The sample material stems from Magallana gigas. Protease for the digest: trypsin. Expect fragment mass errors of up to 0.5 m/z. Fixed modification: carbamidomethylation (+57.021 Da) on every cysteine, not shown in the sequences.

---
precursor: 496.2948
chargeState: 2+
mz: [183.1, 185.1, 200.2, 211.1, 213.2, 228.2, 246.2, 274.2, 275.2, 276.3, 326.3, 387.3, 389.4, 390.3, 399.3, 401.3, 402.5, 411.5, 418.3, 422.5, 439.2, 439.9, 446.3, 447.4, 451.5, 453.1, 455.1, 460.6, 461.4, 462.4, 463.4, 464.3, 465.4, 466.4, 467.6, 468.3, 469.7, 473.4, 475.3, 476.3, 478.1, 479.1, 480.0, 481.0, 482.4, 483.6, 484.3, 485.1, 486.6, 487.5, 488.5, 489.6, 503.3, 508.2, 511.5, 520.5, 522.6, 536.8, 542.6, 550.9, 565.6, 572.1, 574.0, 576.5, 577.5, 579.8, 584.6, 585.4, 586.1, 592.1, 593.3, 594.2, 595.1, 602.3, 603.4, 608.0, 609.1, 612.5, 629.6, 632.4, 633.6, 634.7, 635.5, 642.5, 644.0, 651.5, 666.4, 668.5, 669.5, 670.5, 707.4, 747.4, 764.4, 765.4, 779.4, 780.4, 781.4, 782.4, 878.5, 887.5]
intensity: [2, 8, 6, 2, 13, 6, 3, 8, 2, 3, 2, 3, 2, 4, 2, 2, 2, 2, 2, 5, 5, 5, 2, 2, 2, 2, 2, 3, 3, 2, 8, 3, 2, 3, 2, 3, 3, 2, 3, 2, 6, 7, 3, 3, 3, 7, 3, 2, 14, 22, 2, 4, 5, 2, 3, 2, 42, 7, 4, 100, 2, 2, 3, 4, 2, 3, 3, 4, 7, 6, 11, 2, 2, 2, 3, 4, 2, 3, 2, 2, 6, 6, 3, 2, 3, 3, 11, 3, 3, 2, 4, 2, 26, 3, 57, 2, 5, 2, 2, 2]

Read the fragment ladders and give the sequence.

For precursor m/z 496.2948 and charge 2+: neutral mass 990.575 Da.

y series read C-terminus first; origin at water plus a proton (19.018):
y2 276.3: +257.3 = a gap, perhaps A + W, or C(+57.02) + P, or E + K/Q, or R + T
y3 389.4: +113.1 = L/I
y 503.3: +113.9 = a gap consistent with N, or G + G
y 666.4: +163.1 = Y
y 779.4: +113.0 = L/I
y 878.5: +99.1 = V
MH+ - last y ion: 113.1 = L/I

b series | from N-terminus | start H+ (1.007):
b2 213.2: +212.2 = a gap, perhaps D + P, or L/I + V
b3 326.3: +113.1 = L/I
b 603.4: +277.1 = a gap, perhaps N + Y
Whole peptide (MH+, less water) minus the last b ion: 370.2 = a stretch that the mass alone does not identify

These singly charged ions give only part of the sequence: LVLY<gap 113.9>L<gap 257.3>. Mass does not tell L from I, so L stands for either.

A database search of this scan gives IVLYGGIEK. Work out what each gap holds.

113.9 = GG (calculated 114.043)
257.3 = EK (calculated 257.138)
Total: 990.575 Da calculated, 990.575 Da from the precursor.

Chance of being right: 0.99
Peak annotations: y7 at 779.4; parent-H2O²⁺ at 487.5; b2 at 213.2; y6 at 666.4; a2 at 185.1; y5 at 503.3; b6-H2O at 585.4; b6 at 603.4; y2 at 276.3; y3 at 389.4; b3 at 326.3; y8 at 878.5; y7+i at 780.4